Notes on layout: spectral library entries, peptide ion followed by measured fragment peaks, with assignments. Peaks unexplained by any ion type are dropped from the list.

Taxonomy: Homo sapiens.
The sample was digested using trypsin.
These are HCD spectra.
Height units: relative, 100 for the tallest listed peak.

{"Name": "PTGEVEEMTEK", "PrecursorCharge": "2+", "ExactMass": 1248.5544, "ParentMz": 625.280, "data": [[129.10, 56, "y1-H2O"], [130.09, 9, "y1-NH3"], [147.11, 23, "y1"], [171.11, 55, "a2"], [199.11, 57, "b2"], [256.13, 5, "b3"], [258.14, 14, "y2-H2O"], [276.16, 9, "y2"], [357.18, 6, "a4"], [367.16, 6, "b4-H2O"], [377.20, 11, "y3"], [385.17, 37, "b4"], [484.24, 18, "b5"], [508.24, 8, "y4"], [637.29, 10, "y5"], [766.33, 35, "y6"], [865.39, 39, "y7"], [1051.46, 100, "y9"], [1152.52, 49, "y10"]]}
Est. probability: 90%

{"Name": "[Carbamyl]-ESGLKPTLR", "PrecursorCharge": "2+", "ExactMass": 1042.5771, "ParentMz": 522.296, "data": [[84.04, 13, "E-H2O immonium"], [84.08, 22, "K-NH3 immonium"], [86.10, 33, "L/I immonium"], [102.06, 9, "E immonium"], [143.12, 26, "internal GL-CO"], [145.06, 12, "a1"], [171.11, 8, "internal GL"], [173.06, 28, "b1"], [175.12, 25, "y1"], [242.08, 3, "b2-H2O"], [242.19, 5, "internal LK"], [299.10, 25, "b3-H2O"], [307.70, 9, "y5^2+"], [317.11, 24, "b3"], [392.76, 11, "y7^2+"], [427.27, 6, "y8-H2O^2+"], [436.27, 59, "y8^2+"], [468.29, 6, "y4-H2O"], [486.30, 100, "y4"], [513.79, 25, "precursor-NH3^2+"], [614.40, 37, "y5"], [727.48, 7, "y6"], [784.51, 14, "y7"], [871.53, 8, "y8"]]}
Est. probability: 99%

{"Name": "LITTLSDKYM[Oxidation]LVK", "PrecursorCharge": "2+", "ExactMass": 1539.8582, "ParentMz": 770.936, "data": [[129.10, 38, "y1-H2O"], [130.09, 34, "y1-NH3"], [136.08, 28, "Y immonium"], [147.11, 59, "y1"], [199.18, 100, "a2"], [227.17, 62, "b2"], [246.18, 30, "y2"], [310.21, 13, "b3-H2O"], [328.22, 13, "b3"], [359.27, 13, "y3"], [411.26, 55, "b4-H2O"], [429.27, 32, "b4"], [442.30, 35, "y4-CH4SO"], [524.34, 13, "b5-H2O"], [542.36, 13, "b5"], [657.85, 31, "y11^2+"], [669.36, 26, "y5"], [744.41, 16, "b7"], [797.46, 44, "y6"], [912.48, 11, "y7"], [935.52, 39, "y8-CH4SO"], [999.52, 90, "y8"], [1112.60, 29, "y9"], [1213.65, 13, "y10"], [1394.75, 11, "b12"]]}
Est. probability: 99%